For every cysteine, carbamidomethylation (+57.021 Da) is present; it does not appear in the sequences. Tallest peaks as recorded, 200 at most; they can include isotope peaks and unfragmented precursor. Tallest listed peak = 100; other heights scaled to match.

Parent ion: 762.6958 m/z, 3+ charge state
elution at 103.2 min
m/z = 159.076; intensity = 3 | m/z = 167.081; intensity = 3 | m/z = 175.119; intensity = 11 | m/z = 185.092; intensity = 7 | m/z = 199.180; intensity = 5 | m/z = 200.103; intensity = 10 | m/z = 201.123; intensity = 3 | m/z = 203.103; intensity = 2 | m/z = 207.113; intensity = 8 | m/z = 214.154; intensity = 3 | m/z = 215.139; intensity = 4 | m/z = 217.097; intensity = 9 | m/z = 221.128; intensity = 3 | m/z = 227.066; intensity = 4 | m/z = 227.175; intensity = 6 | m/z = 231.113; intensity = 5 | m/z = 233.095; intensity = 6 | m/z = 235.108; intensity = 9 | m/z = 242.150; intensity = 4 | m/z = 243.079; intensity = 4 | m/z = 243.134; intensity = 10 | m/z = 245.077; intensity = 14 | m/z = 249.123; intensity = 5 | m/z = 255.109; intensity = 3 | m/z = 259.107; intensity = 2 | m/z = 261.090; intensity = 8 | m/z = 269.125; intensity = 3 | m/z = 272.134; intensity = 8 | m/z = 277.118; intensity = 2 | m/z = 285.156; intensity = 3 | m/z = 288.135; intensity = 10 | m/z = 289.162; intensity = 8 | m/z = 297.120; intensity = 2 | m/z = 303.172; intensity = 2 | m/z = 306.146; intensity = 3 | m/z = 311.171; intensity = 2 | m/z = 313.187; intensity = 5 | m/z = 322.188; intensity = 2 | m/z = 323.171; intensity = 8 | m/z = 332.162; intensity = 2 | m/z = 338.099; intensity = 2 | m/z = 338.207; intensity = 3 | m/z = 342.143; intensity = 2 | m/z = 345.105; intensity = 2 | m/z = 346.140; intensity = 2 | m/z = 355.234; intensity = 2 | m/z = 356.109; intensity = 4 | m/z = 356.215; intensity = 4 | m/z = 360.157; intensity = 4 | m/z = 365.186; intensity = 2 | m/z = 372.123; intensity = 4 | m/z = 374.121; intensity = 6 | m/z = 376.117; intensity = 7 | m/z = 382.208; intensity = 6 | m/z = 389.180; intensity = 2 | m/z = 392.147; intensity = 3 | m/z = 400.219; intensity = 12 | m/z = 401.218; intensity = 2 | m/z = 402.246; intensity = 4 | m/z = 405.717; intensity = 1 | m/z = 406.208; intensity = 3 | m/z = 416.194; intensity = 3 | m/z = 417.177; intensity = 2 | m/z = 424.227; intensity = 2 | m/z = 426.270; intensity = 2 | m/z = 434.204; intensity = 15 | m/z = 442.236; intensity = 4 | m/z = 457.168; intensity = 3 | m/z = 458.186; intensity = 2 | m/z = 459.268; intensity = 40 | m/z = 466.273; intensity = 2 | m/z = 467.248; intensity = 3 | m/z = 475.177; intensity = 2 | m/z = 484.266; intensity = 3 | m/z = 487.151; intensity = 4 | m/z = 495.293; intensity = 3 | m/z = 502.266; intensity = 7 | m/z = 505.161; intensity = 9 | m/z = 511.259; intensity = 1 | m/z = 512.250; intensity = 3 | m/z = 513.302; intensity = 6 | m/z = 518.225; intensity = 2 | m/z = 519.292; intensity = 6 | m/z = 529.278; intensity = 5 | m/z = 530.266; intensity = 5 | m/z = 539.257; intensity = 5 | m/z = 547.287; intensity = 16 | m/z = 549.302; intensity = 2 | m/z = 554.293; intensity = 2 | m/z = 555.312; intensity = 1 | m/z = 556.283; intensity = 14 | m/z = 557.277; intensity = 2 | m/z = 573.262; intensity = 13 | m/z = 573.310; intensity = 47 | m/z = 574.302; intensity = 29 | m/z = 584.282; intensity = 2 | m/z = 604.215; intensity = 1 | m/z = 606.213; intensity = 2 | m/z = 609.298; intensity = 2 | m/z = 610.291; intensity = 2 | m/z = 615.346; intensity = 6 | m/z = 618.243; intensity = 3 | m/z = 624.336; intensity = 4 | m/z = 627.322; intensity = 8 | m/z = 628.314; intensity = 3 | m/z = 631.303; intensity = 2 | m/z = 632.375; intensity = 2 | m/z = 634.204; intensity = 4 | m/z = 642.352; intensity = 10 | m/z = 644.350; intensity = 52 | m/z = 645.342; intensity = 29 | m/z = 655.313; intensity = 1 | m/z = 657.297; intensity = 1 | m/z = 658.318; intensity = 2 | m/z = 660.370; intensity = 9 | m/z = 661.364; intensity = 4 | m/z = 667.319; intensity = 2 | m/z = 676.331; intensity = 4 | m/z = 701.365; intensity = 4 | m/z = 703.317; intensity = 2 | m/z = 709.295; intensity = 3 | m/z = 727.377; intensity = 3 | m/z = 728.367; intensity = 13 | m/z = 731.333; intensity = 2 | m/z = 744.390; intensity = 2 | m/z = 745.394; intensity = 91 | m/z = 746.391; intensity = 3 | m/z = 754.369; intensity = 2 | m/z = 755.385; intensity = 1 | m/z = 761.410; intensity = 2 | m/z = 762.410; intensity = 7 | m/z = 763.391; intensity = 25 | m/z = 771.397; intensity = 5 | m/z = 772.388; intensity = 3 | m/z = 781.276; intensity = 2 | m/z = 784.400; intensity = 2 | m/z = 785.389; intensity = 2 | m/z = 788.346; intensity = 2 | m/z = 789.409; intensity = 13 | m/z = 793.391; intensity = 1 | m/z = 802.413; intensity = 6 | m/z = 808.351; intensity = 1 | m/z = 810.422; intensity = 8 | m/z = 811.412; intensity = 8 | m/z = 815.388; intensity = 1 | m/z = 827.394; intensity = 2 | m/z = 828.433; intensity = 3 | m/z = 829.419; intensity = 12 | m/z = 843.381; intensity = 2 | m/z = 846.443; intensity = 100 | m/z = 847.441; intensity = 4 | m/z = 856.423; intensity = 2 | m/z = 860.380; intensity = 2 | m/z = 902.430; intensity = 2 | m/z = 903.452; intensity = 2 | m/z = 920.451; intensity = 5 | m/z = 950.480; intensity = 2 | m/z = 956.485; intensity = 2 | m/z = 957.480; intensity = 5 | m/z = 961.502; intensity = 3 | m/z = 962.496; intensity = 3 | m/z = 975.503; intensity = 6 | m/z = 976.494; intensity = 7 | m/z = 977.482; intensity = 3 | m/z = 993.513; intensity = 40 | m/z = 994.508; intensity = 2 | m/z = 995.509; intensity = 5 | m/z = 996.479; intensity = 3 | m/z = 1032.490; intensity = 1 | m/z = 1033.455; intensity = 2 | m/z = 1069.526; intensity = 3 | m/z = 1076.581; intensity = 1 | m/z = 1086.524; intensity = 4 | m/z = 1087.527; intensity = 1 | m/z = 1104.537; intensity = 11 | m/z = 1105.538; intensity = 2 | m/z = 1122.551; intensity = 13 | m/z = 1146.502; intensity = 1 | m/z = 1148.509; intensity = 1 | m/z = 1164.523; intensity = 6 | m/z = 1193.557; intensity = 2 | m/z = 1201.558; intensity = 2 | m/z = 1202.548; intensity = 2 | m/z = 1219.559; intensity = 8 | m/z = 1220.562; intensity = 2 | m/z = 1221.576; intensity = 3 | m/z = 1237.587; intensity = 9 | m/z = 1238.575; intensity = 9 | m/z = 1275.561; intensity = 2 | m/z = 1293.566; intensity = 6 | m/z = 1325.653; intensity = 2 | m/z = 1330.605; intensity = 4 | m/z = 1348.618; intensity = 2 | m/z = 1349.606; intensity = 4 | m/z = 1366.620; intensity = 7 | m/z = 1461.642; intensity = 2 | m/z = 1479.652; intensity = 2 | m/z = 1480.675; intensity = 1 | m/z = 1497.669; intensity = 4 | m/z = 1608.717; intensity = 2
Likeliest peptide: FSAQLLEMEDEFTTANGLNR
Certainty: secure, 99%
Explained intensity: 69%
Cleavages seen: 18 of 19
Protein match: Uncharacterized protein (g.15525, A0A1B6F860)
Protein positions: 47-66
Measured neutral mass: 2285.066 Da
Residues whose order the peaks leave open: F1-S2
Interpreted peaks: 159.076 int SA; 175.119 y1; 185.092 int TT-H2O; 199.180 int LL-CO; 200.103 int AQ; 203.103 int TT; 207.113 a2; 214.154 int QL-CO; 215.139 int LE-CO; 217.097 b2-H2O; 221.128 int FT-CO; 227.066 int ED-H2O; 227.175 int LL; 231.113 int FT-H2O; 233.095 int EM-CO; 235.108 b2; 242.150 int QL; 243.079 int EM-H2O; 243.134 int LE; 245.077 int ED; 249.123 int FT; 259.107 int EF-H2O; 261.090 int EM; 272.134 y2-NH3; 277.118 int EF; 285.156 int NGL; 288.135 b3-H2O; 289.162 y2; 306.146 b3; 313.187 int AQL; 338.207 int LLE-H2O; 355.234 int QLL; 356.109 int EDE-H2O; 356.215 int LLE; 374.121 int EDE; 376.117 int MED; 392.147 int DEF; 400.219 int SAQL; 401.218 int SAQL M+1; 402.246 y3; 406.208 a4; 416.194 b4-H2O; 417.177 b4-NH3; 426.270 int AQLL; 434.204 b4; 442.236 y4-NH3; 459.268 y4; 505.161 int EMED; 519.292 a5; 529.278 b5-H2O; 530.266 b5-NH3; 547.287 b5; 556.283 y5-NH3; 573.310 y5; 610.291 y11-H2O^2; 627.322 y6-NH3; 632.375 a6; 644.350 y6; 660.370 b6; 727.377 y7-H2O; 728.367 y7-NH3; 745.394 y7; 746.391 y7 M+1; 771.397 b7-H2O; 772.388 b7-NH3; 789.409 b7; 828.433 y8-H2O; 829.419 y8-NH3; 846.443 y8; 847.441 y8 M+1; 920.451 b8; 975.503 y9-H2O; 976.494 y9-NH3; 993.513 y9; 994.508 y9 M+1; 1104.537 y10-H2O; 1105.538 y10-H2O M+1; 1122.551 y10; 1146.502 b10-H2O; 1164.523 b10; 1219.559 y11-H2O; 1220.562 y11-H2O M+1; 1221.576 y11-H2O M+2; 1237.587 y11; 1275.561 b11-H2O; 1293.566 b11; 1348.618 y12-H2O; 1349.606 y12-NH3; 1366.620 y12; 1479.652 y13-H2O; 1497.669 y13

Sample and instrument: Conditions of this sample: organism: Cuerna striata; material: spermatostyles (pooled from several males); extract: SDS-PAGE gel slice, in-gel tryptic digest; fraction: gel slice 4. The enzyme used for digestion was trypsin. Acquisition was done on Orbitrap Fusion Lumos.